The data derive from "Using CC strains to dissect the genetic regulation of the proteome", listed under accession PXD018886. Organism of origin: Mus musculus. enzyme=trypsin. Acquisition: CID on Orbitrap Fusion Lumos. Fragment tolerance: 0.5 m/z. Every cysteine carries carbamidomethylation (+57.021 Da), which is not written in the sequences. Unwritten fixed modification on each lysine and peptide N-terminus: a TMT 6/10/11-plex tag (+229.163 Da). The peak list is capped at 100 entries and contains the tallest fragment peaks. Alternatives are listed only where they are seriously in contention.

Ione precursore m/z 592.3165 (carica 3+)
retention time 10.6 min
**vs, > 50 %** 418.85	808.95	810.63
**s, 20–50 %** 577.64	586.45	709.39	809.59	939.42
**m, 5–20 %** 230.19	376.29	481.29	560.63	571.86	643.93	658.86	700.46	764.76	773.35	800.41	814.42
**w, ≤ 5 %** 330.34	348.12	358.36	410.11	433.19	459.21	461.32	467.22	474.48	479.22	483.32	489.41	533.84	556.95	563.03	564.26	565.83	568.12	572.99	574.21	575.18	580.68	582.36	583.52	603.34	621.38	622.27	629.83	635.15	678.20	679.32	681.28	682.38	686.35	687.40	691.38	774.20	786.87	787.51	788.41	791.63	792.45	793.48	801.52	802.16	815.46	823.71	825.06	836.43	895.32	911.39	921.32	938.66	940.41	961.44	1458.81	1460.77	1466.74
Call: QTYSTEPNNLK with a sodium ion in place of a proton (+21.982 Da) (unlocalised) 90%
Protein match: Large ribosomal subunit protein eL28 (Rpl28, P41105)
Protein positions: 23-33
Peaks accounted for: 577.64: y8^2+, 709.39: b4 or y10^2+, 586.45: precursor-H2O^3+, 643.93: b9^2+, 376.29: y1, 481.29: b6^2+, 814.42: y5, 658.86: y9^2+, 489.41: y2, 459.21: b2, 330.34: a1, 792.45: b5-H2O, 533.84: y7^2+, 622.27: b3, 793.48: b5-H2O M+1, 815.46: y5 M+1, 961.44: b6